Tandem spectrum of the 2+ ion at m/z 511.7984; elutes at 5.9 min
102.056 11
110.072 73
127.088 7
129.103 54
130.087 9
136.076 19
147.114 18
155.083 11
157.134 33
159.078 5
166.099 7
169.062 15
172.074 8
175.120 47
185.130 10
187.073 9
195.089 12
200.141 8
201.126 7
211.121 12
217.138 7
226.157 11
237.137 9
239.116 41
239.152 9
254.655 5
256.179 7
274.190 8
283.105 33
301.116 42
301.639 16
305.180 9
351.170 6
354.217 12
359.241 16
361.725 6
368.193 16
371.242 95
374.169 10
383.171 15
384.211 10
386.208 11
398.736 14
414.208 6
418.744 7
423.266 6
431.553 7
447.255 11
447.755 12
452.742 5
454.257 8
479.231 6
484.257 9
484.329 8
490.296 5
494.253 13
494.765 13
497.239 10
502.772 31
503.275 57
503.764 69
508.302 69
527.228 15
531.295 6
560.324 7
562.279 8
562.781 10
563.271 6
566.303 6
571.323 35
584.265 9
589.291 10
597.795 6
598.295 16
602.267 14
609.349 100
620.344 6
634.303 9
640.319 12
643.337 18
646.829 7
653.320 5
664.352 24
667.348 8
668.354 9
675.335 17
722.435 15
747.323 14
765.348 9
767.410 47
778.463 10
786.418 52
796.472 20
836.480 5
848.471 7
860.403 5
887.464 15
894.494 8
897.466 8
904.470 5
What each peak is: 175.120 = y(1), 359.241 = y(3), 531.295 = y(5), 668.354 = y(6), 767.410 = y(7), 384.211 = y(7)(2+), 256.179 = b(2), 664.352 = b(6), 848.471 = b(8), 239.152 = b(2)-NH3, 503.275 = precursor-NH3(2+), 110.072 = H immonium
Proposed sequence: VRVHGDLAR 0.95
Chemical formula: C43H75N17O12
Share of listed intensity explained: 18%
Bond coverage: 5 of 8
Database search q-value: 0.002
Taxon: Acididesulfobacillus acetoxydans
Further peaks fit a co-eluting peptide: EGNITHPVR [z=2] - 187.073 = b(2), 274.190 = y(2), 301.116 = b(3), 371.242 = y(3), 508.302 = y(4), 609.349 = y(5), 722.435 = y(6), 836.480 = y(7)

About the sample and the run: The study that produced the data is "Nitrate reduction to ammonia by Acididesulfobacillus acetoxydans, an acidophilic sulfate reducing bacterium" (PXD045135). Derived from Acididesulfobacillus acetoxydans. The sample: strain: DSM 29876; material: cells; medium: anoxic basal medium with glycerol and yeast extract; time: mid-exponential phase; treatment: nitrate as electron acceptor (20 mM nitrate). Proteolytic enzyme: trypsin. Fragmentation was carried out by HCD, with Orbitrap Exploris 480 as the instrument.